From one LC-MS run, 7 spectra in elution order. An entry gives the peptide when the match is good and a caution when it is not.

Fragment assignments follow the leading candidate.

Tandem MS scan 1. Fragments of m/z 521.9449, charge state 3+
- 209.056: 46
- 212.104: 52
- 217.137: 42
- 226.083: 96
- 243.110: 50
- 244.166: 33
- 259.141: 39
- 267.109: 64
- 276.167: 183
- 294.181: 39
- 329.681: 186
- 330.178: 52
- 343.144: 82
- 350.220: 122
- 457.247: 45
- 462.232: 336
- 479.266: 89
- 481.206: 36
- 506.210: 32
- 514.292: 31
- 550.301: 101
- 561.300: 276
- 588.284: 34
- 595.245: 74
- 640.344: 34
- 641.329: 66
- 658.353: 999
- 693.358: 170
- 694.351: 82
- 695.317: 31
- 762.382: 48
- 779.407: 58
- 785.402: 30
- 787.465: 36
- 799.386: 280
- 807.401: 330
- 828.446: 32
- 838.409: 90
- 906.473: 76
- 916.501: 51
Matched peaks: y_2 +TR at 276.167 | y_4 +GE at 462.232 | y_5 +V at 561.300 | y_6 +P at 658.353 | y_6^2 at 329.681 | b_3 +LVH at 350.220 | b_4 +E at 479.266 | b_5 +A at 550.301 | b_6 +E(+14.02) at 693.358 | b_7 +N at 807.401 | b_8 +V at 906.473 | y_2-NH3 at 259.141 | y_6-H2O at 640.344 | y_6-NH3 at 641.329 | a_7 at 779.407 | int. HE at 267.109 | int. HEAE(+14.02) at 481.206
Interpretation: LVHEAE(+14.02)NVPVGETR
Confidence: 90%

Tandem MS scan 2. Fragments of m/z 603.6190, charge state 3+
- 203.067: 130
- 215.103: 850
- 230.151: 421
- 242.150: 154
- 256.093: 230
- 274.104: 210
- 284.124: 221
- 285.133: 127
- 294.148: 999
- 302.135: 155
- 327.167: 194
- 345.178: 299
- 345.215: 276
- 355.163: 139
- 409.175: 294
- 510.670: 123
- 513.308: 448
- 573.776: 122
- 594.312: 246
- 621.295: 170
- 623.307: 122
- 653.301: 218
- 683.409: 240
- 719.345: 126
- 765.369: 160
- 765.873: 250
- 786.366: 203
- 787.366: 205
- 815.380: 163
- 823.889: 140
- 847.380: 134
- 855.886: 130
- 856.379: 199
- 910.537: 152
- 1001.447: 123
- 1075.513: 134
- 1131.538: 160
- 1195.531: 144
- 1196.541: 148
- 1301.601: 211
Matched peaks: y_2 +M(+15.99)K at 294.148 | y_3 +N(+0.98) at 409.175 | y_5 +ML at 653.301 | y_8 +GQY at 1001.447 | y_10 +GH at 1195.531 | b_2 +VD at 215.103 | b_3 +S at 302.135 | y_2-CH4SO at 230.151 | y_3-CH4SO at 345.178 | b_3-H2O at 284.124 | b_4-H2O at 355.163 | int. DSA-H2O at 256.093 | int. DSA at 274.104 | y_10 iso1 at 1196.541
Interpretation: VDSALQGHGQYMLN(+0.98)M(+15.99)K
Confidence: 70%
Runners-up: something else, 30%

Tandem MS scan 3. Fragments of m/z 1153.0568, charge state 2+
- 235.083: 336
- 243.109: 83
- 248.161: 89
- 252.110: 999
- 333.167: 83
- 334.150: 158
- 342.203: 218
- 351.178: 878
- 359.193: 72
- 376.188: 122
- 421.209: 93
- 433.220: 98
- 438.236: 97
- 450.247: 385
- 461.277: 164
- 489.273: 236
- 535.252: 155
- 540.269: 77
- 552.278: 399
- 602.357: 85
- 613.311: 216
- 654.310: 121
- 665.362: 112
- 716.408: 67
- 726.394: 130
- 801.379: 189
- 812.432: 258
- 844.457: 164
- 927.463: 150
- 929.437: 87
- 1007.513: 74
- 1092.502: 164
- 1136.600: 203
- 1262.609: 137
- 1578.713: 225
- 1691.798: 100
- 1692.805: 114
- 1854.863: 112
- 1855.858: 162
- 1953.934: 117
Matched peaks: y_2 +TK at 248.161 | y_4 +YE at 540.269 | y_5 +N at 654.310 | y_6 +F at 801.379 | y_7 +Q at 929.437 | y_8 +Y at 1092.502 | y_10 +GI at 1262.609 | y_14 at 1578.713 | y_15 +L at 1691.798 | y_16 +Y at 1854.863 | y_17 +V at 1953.934 | b_2 +NH at 252.110 | b_3 +V at 351.178 | b_4 +V at 450.247 | b_5 +Y at 613.311 | b_6 +L at 726.394 | b_9 +GGS at 927.463 | y_3-H2O at 359.193 | b_2-NH3 at 235.083 | b_3-H2O at 333.167 | b_3-NH3 at 334.150 | b_4-NH3 at 433.220 | y_15 iso1 at 1692.805 | y_16 iso1 at 1855.858
Interpretation: NHVVYLGGSDGIYQFNYETK at M+1
Confidence: 99%

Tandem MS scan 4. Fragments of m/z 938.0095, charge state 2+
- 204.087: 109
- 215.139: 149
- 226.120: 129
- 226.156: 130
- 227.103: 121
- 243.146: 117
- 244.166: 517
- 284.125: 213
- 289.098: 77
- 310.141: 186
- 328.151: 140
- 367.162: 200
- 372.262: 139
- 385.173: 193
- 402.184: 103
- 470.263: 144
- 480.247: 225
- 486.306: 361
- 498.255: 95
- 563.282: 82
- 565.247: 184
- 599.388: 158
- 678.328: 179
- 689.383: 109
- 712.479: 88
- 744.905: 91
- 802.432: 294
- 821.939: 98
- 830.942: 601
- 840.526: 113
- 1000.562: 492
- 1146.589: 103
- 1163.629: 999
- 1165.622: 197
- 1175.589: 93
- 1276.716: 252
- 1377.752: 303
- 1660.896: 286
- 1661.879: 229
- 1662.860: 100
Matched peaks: y_2 +PK at 244.166 | y_3 +K at 372.262 | y_4 +N at 486.306 | y_5 +I at 599.388 | y_6 +L at 712.479 | y_7 +Q at 840.526 | y_8 +C(+57.02) at 1000.562 | y_9 +Y at 1163.629 | y_10 +I at 1276.716 | y_11 +T at 1377.752 | y_11^2 at 689.383 | y_13^2 +PE at 802.432 | y_14 +G at 1660.896 | y_14^2 at 830.942 | b_2 +TI at 215.139 | b_5 +GPE at 498.255 | y_2-H2O at 226.156 | y_9-NH3 at 1146.589 | y_12-H2O^2 at 744.905 | y_14-H2O^2 at 821.939 | b_5-H2O at 480.247 | a_5 at 470.263 | int. PE at 227.103 | int. NK at 243.146 | int. GPE at 284.125 | int. C(+57.02)Q at 289.098 | int. PET-H2O at 310.141 | int. PET at 328.151 | int. GPET at 385.173 | int. C(+57.02)QL at 402.184 | int. IYC(+57.02)Q at 565.247
Interpretation: TIGPETIYC(+57.02)QLINKPK
Confidence: 99%

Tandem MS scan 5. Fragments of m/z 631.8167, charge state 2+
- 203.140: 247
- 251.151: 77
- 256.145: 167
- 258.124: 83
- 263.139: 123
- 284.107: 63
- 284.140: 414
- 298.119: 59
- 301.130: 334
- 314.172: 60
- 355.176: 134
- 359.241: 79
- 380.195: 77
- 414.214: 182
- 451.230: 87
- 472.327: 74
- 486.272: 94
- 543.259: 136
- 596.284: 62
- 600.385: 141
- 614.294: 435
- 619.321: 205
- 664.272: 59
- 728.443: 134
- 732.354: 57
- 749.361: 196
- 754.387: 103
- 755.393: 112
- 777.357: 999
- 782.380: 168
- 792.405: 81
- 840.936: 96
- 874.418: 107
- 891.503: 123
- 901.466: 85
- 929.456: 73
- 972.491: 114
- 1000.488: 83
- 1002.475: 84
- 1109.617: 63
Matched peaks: y_2 +AL at 203.140 | y_4 +PW at 486.272 | b_2 +YH at 301.130 | b_3 +L at 414.214 | b_4 +E at 543.259 | b_5 +A at 614.294 | b_6 +Y at 777.357 | b_7 +P at 874.418 | b_5-H2O at 596.284 | a_6 at 749.361 | int. HL at 251.151 | int. PW-CO at 256.145 | int. WA at 258.124 | int. PW at 284.140 | int. LEA at 314.172 | int. PWA at 355.176 | int. HLE at 380.195 | int. HLEA at 451.230
Interpretation: YHLEAYPWAL
Confidence: 99%

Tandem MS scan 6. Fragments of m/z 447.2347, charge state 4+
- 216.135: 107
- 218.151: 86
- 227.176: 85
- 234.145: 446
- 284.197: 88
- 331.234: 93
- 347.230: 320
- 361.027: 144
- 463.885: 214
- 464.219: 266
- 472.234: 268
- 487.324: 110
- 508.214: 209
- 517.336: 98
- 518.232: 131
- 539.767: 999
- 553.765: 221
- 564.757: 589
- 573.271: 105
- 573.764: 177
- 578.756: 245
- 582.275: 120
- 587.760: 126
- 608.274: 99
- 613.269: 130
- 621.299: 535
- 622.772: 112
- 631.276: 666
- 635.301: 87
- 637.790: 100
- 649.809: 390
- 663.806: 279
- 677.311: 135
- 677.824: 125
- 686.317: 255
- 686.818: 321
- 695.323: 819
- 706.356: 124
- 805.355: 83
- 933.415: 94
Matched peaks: y_2 +SK at 234.145 | y_3 +L at 347.230 | y_5 +GI at 517.336 | y_12^2 at 695.323 | b_3 +GLI at 284.197 | y_2-H2O at 216.135 | y_11-H2O^2 at 637.790 | y_12-H2O^2 at 686.317 | y_12-H2O^2 iso1 at 686.818
Interpretation: GLIIPEQGPYYGILSK and a calcium ion in place of two protons (+37.947 Da), position not fixed by the fragments
Confidence: 40%
Runners-up: something else, 60%

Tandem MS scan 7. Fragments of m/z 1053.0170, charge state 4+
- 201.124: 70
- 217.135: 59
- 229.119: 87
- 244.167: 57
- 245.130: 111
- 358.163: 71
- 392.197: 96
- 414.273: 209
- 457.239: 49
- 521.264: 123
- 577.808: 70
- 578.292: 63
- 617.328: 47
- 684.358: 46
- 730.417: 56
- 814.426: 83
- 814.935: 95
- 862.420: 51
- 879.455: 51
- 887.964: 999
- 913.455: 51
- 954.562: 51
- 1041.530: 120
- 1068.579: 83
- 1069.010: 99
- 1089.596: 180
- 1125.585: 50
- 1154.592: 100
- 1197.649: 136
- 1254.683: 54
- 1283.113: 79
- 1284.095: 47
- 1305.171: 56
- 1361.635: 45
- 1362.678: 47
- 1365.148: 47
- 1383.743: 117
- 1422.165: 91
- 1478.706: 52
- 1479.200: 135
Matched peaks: y_6 at 617.328 | y_7 +I at 730.417 | y_10 +PYV at 1089.596 | y_22^2 at 1283.113 | y_24^2 +DY at 1422.165 | y_25^2 +L at 1478.706 | b_2 +VE at 229.119 | b_3 +E at 358.163 | b_8 at 913.455 | b_8^2 at 457.239 | b_9 +Q at 1041.530 | b_9^2 at 521.264 | b_10 +L at 1154.592 | b_10^2 at 577.808 | b_14-NH3^2 at 814.426 | a_2 at 201.124 | b_14-NH3^2 iso1 at 814.935 | y_25^2 iso1 at 1479.200
Interpretation: VEEIKN(+0.98)AQQLVLDYSDNIYYYGEDKQPYVINAEGVK
Confidence: 70%
Runners-up: VEEIKNAQ(+0.98)QLVLDYSDNIYYYGEDKQPYVINAEGVK, 15%; something else, 15%

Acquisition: Sample source (organism): Galleria mellonella. Conditions of this sample: material: saliva; time: larva; medium: beeswax. Protease: trypsin. The measurements were made on Q Exactive HF.